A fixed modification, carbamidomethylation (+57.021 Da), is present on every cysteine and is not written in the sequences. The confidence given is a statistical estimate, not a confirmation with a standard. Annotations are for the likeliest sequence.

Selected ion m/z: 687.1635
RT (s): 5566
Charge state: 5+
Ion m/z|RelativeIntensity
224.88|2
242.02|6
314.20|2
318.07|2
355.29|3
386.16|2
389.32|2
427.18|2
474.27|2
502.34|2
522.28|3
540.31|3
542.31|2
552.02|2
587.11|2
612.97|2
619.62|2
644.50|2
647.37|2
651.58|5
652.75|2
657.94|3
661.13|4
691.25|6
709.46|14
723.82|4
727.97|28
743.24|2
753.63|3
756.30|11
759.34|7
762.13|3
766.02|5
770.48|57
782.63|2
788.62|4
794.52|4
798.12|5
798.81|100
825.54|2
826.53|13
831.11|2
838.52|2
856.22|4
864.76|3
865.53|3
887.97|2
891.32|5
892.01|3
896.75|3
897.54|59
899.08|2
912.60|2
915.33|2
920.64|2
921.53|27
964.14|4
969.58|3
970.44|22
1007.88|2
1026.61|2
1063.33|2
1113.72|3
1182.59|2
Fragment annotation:
y25^3	897.54
y13^2 or y20^3	709.46
b2	242.02
y21^2	1113.72
b3	355.29
y17^2	912.60
y20^2	1063.33
Leading candidate: IQLGLFAPTQHTSTLIGHVLTSRTGSETVTHE
Probability: 90%
Modifications: none
Formula: C150H243N43O49
Mass error: -1.0 ppm
Matched intensity: 18%
Bond coverage: 6 of 31
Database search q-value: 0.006
Source protein: Uncharacterized N-acetyltransferase C9.02c (SPAC9.02c, Q9UT25)
Protein positions: 44-75
Organism: Schizosaccharomyces pombe
Measured neutral mass: 3430.781 Da

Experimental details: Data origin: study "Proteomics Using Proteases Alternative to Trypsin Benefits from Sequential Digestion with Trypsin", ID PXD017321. The biological material was derived from Schizosaccharomyces pombe OY26. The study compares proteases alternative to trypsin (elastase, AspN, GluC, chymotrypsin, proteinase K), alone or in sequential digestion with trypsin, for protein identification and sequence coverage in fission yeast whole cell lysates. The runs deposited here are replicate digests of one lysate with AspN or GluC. Recorded for this sample: strain: oy26; material: whole cell lysate; extract: in-gel digest with GluC. Peptides were generated by digestion with Glu-C. Peptides were fragmented with CID and the spectra were recorded on LTQ Orbitrap Elite. Fragment m/z values are accurate only to about 0.5.